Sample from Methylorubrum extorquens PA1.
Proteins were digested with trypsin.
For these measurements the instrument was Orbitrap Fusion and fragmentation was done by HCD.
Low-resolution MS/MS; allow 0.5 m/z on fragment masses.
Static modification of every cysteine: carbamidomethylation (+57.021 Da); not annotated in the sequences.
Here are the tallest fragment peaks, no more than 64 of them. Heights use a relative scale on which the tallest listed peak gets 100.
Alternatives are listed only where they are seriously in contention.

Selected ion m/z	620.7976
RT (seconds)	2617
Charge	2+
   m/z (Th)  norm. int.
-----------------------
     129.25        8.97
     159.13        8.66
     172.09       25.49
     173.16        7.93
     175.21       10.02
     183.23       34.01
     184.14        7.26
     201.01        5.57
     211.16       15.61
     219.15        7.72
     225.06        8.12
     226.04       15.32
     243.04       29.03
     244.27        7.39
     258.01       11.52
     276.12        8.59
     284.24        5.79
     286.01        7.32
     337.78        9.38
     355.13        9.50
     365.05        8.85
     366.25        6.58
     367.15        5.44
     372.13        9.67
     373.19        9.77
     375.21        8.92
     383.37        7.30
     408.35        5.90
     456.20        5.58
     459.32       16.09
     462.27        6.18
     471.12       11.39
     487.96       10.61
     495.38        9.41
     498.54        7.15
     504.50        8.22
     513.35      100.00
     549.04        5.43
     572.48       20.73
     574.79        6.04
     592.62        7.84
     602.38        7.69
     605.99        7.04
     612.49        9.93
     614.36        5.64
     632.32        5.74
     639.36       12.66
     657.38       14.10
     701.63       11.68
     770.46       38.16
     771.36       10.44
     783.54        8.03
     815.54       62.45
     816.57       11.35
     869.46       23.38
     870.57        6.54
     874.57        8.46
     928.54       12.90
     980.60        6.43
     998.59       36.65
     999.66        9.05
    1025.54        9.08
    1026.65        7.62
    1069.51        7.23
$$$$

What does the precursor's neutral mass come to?
The expression (m/z − 1.00728) × 2 evaluates to 1239.581 Da.

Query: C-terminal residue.
Residue: lysine (K).

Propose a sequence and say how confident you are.
NGAEVMTYVEK
Certainty: firm, 99%
Lower-ranked matches: none in contention

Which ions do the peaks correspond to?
{"y2": 276.12, "y3": 375.21, "y5": 639.36, "y6": 770.46, "y7": 869.46, "y8": 998.59, "y9": 1069.51, "b2": 172.09, "b3": 243.04, "b4": 372.13, "b5": 471.12, "b6": 602.38, "y1-H2O": 129.25, "y8-H2O": 980.60, "b3-H2O": 225.06, "b3-NH3": 226.04, "b4-NH3": 355.13, "y6 isotope": 771.36, "y7 isotope": 870.57, "y8 isotope": 999.66}

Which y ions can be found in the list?
y2, y3, y5, y6, y7, y8 and y9.

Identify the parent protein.
Protein translocase subunit SecA (secA, B7KUB4), residues 786 to 796.

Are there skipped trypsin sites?
Count: 0.